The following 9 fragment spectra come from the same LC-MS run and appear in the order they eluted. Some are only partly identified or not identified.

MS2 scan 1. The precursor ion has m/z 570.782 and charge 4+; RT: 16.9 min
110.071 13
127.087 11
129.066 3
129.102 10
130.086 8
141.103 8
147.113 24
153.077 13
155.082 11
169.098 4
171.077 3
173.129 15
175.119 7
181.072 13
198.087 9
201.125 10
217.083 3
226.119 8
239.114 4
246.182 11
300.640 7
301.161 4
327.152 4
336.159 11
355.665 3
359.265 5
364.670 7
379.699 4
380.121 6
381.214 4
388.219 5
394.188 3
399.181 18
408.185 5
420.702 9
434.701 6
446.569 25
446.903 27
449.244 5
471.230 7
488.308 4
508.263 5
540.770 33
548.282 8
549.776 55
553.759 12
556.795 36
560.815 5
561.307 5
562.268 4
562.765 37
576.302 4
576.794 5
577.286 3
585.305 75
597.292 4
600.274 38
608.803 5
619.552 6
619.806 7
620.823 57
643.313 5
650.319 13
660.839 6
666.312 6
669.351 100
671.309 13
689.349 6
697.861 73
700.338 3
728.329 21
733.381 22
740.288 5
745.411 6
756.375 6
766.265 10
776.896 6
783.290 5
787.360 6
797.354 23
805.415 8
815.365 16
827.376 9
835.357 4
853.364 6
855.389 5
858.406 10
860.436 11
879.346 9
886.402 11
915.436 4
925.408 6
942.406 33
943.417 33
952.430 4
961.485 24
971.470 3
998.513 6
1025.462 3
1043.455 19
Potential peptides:
1) RGSP(+15.99)GEAGSAGPAGPP(+15.99)GLRGSP(+15.99)GSR (70%)
2) none of these (30%)
Marked peaks: int GP-CO (127.087) | int AG (129.066) | int PA-CO (141.103) | int GP (155.082) | int PA (169.098) | int P(+15.99)G (171.077) | y1 (175.119) | int AGP (226.119) | b6(2+) (300.640) | b3 (301.161) | b7-H2O(2+) (327.152) | b7(2+) (336.159) | b8-H2O(2+) (355.665) | b8(2+) (364.670) | int PP(+15.99)GL (381.214) | b9-H2O(2+) (399.181) | b9(2+) (408.185) | b10-H2O(2+) (434.701) | y14(3+) (446.569) | y14(3+) iso1 (446.903) | b5 (471.230) | y10(2+) (508.263) | y11-NH3(2+) (548.282) | y11(2+) (556.795) | y12-H2O(2+) (576.302) | y12-NH3(2+) (576.794) | y12(2+) (585.305) | b6 (600.274) | y13(2+) (620.823) | a7 (643.313) | y14-NH3(2+) (660.839) | y14(2+) (669.351) | b7 (671.309) | y15-NH3(2+) (689.349) | y15(2+) (697.861) | a8 (700.338) | b8 (728.329) | y16(2+) (733.381) | y17(2+) (776.896) | b9-H2O (797.354) | b9 (815.365) | a10 (858.406) | b10 (886.402) | b11-H2O (925.408) | b11 (943.417)

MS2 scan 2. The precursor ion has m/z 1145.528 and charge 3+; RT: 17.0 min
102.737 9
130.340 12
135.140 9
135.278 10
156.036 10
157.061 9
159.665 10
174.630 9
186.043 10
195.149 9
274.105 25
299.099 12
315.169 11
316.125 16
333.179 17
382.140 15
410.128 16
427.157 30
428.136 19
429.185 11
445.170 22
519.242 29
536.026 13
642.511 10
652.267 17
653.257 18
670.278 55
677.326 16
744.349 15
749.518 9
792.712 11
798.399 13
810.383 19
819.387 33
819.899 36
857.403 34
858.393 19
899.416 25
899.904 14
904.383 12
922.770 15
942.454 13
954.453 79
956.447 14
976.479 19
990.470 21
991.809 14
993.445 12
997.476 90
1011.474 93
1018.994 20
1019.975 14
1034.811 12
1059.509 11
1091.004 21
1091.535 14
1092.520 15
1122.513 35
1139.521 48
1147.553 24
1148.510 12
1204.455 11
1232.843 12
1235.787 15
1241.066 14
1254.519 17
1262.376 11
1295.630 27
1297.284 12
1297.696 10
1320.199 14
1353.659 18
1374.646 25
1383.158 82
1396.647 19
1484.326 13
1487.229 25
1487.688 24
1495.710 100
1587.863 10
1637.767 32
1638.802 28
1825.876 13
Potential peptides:
1) GNSGEPGAP(+15.99)GNKGDTGAKGEP(+15.99)GATGVQGPP(+15.99)GPAGEEGK (35%)
2) none of these (65%)
Marked peaks: int SGE (274.105) | b4-NH3 (299.099) | y3-H2O (315.169) | b4 (316.125) | y3 (333.179) | b5-H2O (427.157) | b5-NH3 (428.136) | b5 (445.170) | y5 (519.242) | b8-H2O (652.267) | b8-NH3 (653.257) | b8 (670.278) | y8 (744.349) | y18-H2O(2+) (810.383) | y18(2+) (819.387) | y9 (857.403) | b20(2+) (899.416) | y10 (954.453) | y21(2+) (976.479) | y11-H2O (993.445) | y11 (1011.474) | b23(2+) (1019.975) | y24(2+) (1091.004) | y12-NH3 (1122.513) | b13 (1139.521) | b26(2+) (1148.510) | b28(2+) (1241.066) | b14 (1254.519) | y14 (1295.630) | b31(2+) (1374.646) | y30(2+) (1383.158) | y15 (1396.647) | y33(2+) (1495.710) | y18 (1637.767)

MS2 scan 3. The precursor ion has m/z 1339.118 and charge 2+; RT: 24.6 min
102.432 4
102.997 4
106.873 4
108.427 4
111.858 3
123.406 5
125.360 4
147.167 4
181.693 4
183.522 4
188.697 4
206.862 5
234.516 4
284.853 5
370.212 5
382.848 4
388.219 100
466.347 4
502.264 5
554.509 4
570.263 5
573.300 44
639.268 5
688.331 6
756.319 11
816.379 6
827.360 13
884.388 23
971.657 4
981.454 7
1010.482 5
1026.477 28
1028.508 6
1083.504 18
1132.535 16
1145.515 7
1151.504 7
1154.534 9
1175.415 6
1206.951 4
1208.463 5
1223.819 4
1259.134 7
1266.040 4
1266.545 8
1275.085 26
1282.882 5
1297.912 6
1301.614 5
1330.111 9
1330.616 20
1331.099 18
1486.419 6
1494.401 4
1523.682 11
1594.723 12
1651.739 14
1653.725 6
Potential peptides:
1) GAP(+15.99)GDRGEAGPP(+15.99)GPAGFAGPP(+15.99)GADGQP(+15.99)GAK (65%)
2) none of these (35%)
Marked peaks: y4 (388.219) | b6 (570.263) | y6 (573.300) | y7 (688.331) | b8 (756.319) | y9 (816.379) | b9 (827.360) | b10 (884.388) | b11 (981.454) | y11 (1026.477) | y12 (1083.504) | y25(2+) (1132.535) | b26(2+) (1145.515) | b13 (1151.504) | y13 (1154.534) | b29(2+) (1266.040) | b29(2+) iso1 (1266.545) | y28(2+) (1275.085) | y14 (1301.614) | precursor-H2O(2+) (1330.111) | precursor-NH3(2+) (1330.616) | b17 (1523.682) | b18 (1594.723) | b19 (1651.739)

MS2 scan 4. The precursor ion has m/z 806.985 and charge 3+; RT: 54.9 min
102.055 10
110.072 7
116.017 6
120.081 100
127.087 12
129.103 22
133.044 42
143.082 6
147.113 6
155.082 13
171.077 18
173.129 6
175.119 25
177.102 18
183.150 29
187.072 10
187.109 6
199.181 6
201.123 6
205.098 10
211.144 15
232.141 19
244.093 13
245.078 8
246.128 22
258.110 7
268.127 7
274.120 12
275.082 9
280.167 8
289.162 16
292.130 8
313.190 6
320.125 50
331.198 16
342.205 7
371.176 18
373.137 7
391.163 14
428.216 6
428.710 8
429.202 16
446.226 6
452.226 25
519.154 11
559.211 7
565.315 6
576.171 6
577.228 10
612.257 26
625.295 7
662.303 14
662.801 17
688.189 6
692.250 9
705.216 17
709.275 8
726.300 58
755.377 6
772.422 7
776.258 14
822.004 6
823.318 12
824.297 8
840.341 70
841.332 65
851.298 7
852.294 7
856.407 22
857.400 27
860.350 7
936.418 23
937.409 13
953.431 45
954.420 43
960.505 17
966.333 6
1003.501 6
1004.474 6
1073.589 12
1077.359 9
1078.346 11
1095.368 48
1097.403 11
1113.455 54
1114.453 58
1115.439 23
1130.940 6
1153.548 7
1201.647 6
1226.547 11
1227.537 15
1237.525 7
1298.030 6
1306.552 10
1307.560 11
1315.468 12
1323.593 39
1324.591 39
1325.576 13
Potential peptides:
1) DGFAGEDC(+57.02)NEPLC(+57.02)LN(+0.98)NC(+57.02)YNR (80%)
2) DGFAGEDC(+57.02)NEPLC(+57.02)LNNC(+57.02)YNR as its M+1 isotope (15%)
From protein: Tenascin (Tnc, Q80YX1)
Location: 272-291
Species: Mus musculus
Marked peaks for the leading candidate: immonium E (102.055) | immonium F (120.081) | immonium C(cam) (133.044) | y1 (175.119) | int GF-CO (177.102) | int PL-CO (183.150) | int GE (187.072) | int GF (205.098) | int PL (211.144) | int NE (244.093) | int ED (245.078) | int AGE (258.110) | int C(+57.02)N (275.082) | y2 (289.162) | a3 (292.130) | b3 (320.125) | int PLC(+57.02) (371.176) | int AGED (373.137) | b4 (391.163) | y3 (452.226) | int EDC(+57.02)N (519.154) | b6-H2O (559.211) | b6 (577.228) | y4 (612.257) | y10(2+) (662.801) | b7 (692.250) | y5-NH3 (709.275) | y5 (726.300) | y6-NH3 (824.297) | y6 (841.332) | b8 (852.294) | y7 (954.420) | b9 (966.333) | b10-H2O (1077.359) | b10-NH3 (1078.346) | b10 (1095.368) | y8-NH3 (1097.403) | y8 (1114.453) | y18-NH3(2+) (1115.439) | y9 (1227.537) | y10-NH3 (1307.560) | y10 (1324.591)

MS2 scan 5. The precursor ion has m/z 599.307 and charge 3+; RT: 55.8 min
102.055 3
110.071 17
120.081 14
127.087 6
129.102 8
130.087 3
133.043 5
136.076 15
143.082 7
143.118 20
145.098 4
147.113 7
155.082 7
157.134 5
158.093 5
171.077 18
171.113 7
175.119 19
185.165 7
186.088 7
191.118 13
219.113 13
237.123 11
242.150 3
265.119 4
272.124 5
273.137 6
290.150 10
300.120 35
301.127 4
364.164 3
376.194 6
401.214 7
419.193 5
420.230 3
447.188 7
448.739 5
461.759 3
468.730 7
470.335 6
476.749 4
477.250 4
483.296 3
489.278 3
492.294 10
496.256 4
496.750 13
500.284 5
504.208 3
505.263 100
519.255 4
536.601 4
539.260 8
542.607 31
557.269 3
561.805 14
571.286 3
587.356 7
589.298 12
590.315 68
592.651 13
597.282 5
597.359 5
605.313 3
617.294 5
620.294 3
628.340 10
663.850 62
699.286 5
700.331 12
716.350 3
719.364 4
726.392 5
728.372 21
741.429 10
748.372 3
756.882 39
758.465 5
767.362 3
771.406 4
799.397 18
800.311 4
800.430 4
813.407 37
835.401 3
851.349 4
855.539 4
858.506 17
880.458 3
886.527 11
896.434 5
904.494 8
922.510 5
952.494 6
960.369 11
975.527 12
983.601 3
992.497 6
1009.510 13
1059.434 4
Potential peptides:
1) GLP(+15.99)GEFGLP(+15.99)GPAGPRGER (90%)
Modifications: oxidation on P3 and oxidation on P9
From protein: Collagen alpha-2(I) chain (Col1a2, Q01149)
Location: 580-597
Species: Mus musculus
Marked peaks: immonium E (102.055) | immonium F (120.081) | int GP-CO (127.087) | int P(+15.99)G-CO (143.082) | a2 (143.118) | int GP (155.082) | y1-NH3 (158.093) | int P(+15.99)G (171.077) | b2 (171.113) | y1 (175.119) | int P(+15.99)GE (300.120) | y8(2+) (420.230) | int P(+15.99)GEF (447.188) | y9(2+) (448.739) | y10-H2O(2+) (496.256) | y10-NH3(2+) (496.750) | int P(+15.99)GEFG (504.208) | y10(2+) (505.263) | y16(3+) (542.607) | y11(2+) (561.805) | a6 (589.298) | y12(2+) (590.315) | b6 (617.294) | y13(2+) (663.850) | y14-H2O(2+) (719.364) | y14(2+) (728.372) | y15-NH3(2+) (748.372) | y15(2+) (756.882) | y16(2+) (813.407) | y10-NH3 (992.497) | y10 (1009.510)

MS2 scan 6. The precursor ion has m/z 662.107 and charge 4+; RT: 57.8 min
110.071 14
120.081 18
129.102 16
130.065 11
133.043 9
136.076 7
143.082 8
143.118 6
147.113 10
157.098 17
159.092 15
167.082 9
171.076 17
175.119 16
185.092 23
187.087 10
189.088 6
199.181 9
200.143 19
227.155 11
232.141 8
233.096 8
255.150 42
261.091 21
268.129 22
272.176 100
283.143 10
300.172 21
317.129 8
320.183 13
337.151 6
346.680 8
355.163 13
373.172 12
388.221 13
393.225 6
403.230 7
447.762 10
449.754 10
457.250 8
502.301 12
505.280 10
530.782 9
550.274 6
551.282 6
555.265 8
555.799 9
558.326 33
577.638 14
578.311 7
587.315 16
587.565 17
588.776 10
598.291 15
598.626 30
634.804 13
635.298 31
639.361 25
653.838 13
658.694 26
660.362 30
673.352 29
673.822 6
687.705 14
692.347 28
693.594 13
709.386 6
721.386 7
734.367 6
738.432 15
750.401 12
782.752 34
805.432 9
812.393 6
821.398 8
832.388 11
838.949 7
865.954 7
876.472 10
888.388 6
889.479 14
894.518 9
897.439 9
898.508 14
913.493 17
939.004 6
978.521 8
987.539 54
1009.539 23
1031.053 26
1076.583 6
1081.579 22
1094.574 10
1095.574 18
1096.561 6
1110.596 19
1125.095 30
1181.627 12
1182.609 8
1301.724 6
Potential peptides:
1) WLPSTSPVTGYRVTTTPKN(+0.98)GLGPSK (99%)
Modifications: deamidation on N19
From protein: Fibronectin (Fn1, P11276)
Location: 1652-1676
Species: Mus musculus
Marked peaks: y1-H2O (129.102) | immonium Y (136.076) | y1 (147.113) | y3-H2O(2+) (157.098) | immonium W (159.092) | a2 (272.176) | b2 (300.172) | int PSTS (373.172) | y4 (388.221) | y9(2+) (449.754) | y6 (558.326) | y23(4+) (587.315) | y23(4+) iso1 (587.565) | y19(3+) (658.694) | y7 (673.352) | y20(3+) (687.705) | y21(3+) (721.386) | y22(3+) (750.401) | y23(3+) (782.752) | y16(2+) (838.949) | y17(2+) (889.479) | y9 (898.508) | y18(2+) (939.004) | b18-NH3(2+) (978.521) | y19(2+) (987.539) | y20(2+) (1031.053) | y21(2+) (1081.579) | y22(2+) (1125.095)

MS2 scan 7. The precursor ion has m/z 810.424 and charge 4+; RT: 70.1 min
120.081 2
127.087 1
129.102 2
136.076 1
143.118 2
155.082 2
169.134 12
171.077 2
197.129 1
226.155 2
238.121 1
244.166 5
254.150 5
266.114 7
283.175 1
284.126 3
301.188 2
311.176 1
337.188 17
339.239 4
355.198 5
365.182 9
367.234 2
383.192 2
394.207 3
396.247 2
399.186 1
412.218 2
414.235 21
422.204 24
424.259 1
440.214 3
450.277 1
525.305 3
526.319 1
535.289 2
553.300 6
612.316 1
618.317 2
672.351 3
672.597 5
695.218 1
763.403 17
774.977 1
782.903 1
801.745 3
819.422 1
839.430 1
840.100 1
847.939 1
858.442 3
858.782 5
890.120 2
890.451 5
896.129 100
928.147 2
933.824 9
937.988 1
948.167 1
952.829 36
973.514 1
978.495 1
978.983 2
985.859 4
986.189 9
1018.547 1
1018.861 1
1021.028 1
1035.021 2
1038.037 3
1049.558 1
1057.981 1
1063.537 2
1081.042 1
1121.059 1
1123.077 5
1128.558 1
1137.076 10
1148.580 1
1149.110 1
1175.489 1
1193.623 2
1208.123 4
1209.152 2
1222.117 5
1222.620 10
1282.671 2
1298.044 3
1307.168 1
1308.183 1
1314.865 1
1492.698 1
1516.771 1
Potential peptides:
1) EGPVGLP(+15.99)GIDGRP(+15.99)GPIGPAGPRGEAGNIGFP(+15.99)GPK (35%)
2) none of these (65%)
Marked peaks: immonium F (120.081) | int GP-CO (127.087) | y1-H2O (129.102) | int GP (155.082) | int PV-CO (169.134) | int P(+15.99)G (171.077) | int PV (197.129) | y2-H2O (226.155) | y2 (244.166) | int GPV (254.150) | b3-H2O (266.114) | y3-H2O (283.175) | b3 (284.126) | y3 (301.188) | a4 (355.198) | b4-H2O (365.182) | int PVGL (367.234) | b4 (383.192) | int P(+15.99)GID (399.186) | a5 (412.218) | y4 (414.235) | b5-H2O (422.204) | b5 (440.214) | a6 (525.305) | b6-H2O (535.289) | b6 (553.300) | y6 (618.317) | y24(3+) (763.403) | y25(3+) (801.745) | y17(2+) (819.422) | y26(3+) (839.430) | y18(2+) (847.939) | y27(3+) (858.442) | y27(3+) iso1 (858.782) | y28(3+) (896.129) | y29(3+) (933.824) | y30(3+) (952.829) | y10 (973.514) | y31(3+) (985.859) | y31(3+) iso1 (986.189) | y22(2+) (1038.037)

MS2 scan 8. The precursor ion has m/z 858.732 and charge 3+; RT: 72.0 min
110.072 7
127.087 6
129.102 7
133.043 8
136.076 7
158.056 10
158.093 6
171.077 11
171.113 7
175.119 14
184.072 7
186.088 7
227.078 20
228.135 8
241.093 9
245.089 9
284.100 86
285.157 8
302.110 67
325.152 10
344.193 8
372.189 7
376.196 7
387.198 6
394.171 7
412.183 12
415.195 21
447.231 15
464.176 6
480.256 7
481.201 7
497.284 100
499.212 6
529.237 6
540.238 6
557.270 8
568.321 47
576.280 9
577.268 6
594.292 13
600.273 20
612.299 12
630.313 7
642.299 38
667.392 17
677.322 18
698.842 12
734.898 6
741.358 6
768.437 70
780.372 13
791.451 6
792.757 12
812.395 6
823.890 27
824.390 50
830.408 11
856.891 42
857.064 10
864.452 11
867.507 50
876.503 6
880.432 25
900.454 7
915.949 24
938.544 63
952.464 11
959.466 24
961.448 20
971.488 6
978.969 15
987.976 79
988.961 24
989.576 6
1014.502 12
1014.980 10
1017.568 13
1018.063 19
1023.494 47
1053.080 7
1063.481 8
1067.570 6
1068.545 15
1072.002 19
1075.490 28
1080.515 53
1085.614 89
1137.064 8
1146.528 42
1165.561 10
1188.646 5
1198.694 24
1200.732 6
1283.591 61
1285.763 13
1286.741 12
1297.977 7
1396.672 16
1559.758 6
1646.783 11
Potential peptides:
1) (+43.01)-GGSGLNAGSALSYIHANHFTEAGGSR (90%)
Modifications: carbamylation on the N-terminus
From protein: Collagen alpha-3(VI) chain (Col6a3, E9PWQ3)
Location: 712-737
Species: Mus musculus
Marked peaks: immonium H (110.072) | immonium Y (136.076) | b2 (158.056) | y1-NH3 (158.093) | int GL (171.113) | y1 (175.119) | int NA (186.088) | b3-H2O (227.078) | int LN (228.135) | b3 (245.089) | b4-H2O (284.100) | int GLN (285.157) | b4 (302.110) | int SGLN (372.189) | y4 (376.196) | a5 (387.198) | b5 (415.195) | y5 (447.231) | b6 (529.237) | y6 (576.280) | b7 (600.273) | y12(2+) (642.299) | y7 (677.322) | y13(2+) (698.842) | b16-H2O(2+) (741.358) | y14(2+) (780.372) | y15(2+) (823.890) | y8 (824.390) | y16(2+) (880.432) | y17(2+) (915.949) | y18(2+) (959.466) | y9 (961.448) | y19-H2O(2+) (978.969) | y19(2+) (987.976) | y20-NH3(2+) (1014.980) | y20(2+) (1023.494) | y21-NH3(2+) (1072.002) | y10 (1075.490) | y21(2+) (1080.515) | y22(2+) (1137.064) | y11 (1146.528) | y23(2+) (1165.561) | y12 (1283.591) | y13 (1396.672) | y15 (1646.783)

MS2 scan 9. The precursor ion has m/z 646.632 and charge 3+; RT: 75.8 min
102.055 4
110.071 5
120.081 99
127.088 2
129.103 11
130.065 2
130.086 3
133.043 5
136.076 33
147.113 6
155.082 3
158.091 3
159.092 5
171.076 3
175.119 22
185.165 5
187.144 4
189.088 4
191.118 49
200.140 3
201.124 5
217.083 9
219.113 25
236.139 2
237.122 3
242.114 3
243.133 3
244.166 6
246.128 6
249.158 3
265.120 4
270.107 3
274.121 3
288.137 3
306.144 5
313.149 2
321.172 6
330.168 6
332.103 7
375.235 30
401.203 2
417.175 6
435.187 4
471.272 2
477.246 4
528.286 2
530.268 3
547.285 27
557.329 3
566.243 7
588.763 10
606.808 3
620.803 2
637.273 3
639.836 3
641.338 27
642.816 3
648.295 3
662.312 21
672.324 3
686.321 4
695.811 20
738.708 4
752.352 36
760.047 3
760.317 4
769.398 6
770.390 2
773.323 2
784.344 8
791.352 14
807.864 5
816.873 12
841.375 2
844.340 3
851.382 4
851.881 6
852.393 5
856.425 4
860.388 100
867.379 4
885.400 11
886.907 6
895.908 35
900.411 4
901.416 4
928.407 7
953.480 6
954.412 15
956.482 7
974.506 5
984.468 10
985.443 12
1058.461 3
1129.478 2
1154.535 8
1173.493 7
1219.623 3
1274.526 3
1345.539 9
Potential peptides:
1) FASEIVDTVYEDGDSIR with a sodium ion in place of a proton (+21.982 Da) (unlocalised) (90%)
From protein: Collagen alpha-3(VI) chain (Col6a3, E9PWQ3)
Location: 1658-1674
Species: Mus musculus
Marked peaks: immonium E (102.055) | immonium F (120.081) | immonium Y (136.076) | y1-NH3 (158.091) | y1 (175.119) | int SE-CO (189.088) | a2 (191.118) | int TV (201.124) | int SE (217.083) | b2 (219.113) | y4-NH3(2+) (237.122) | int EI (243.133) | b3-H2O (288.137) | b3 (306.144) | int SEI (330.168) | y3 (375.235) | int ASEI (401.203) | b4-H2O (417.175) | b4 (435.187) | y5 (547.285) | y11-H2O(2+) (637.273) | y6 (662.312) | y12(2+) (695.811) | y13(2+) (752.352) | b7 (784.344) | y7 (791.352) | y14-H2O(2+) (807.864) | y14(2+) (816.873) | y15-H2O(2+) (851.382) | y15-NH3(2+) (851.881) | y15(2+) (860.388) | b8 (885.400) | y16-H2O(2+) (886.907) | y16(2+) (895.908) | y8 (954.412) | b9 (984.468) | y10 (1154.535) | y11-NH3 (1274.526)

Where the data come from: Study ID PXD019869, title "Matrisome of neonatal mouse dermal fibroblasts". Species sampled: Mus musculus. The study compares the protein composition of extracellular matrices deposited in vitro by neonatal mouse dermal fibroblasts from wild-type, Spag17 heterozygous and Spag17 knockout mice. Cell-derived matrices were decellularized and analysed by label-free LC-MS/MS proteomics. Enzyme used for proteolysis: trypsin. Instrument of acquisition: LTQ Orbitrap Velos.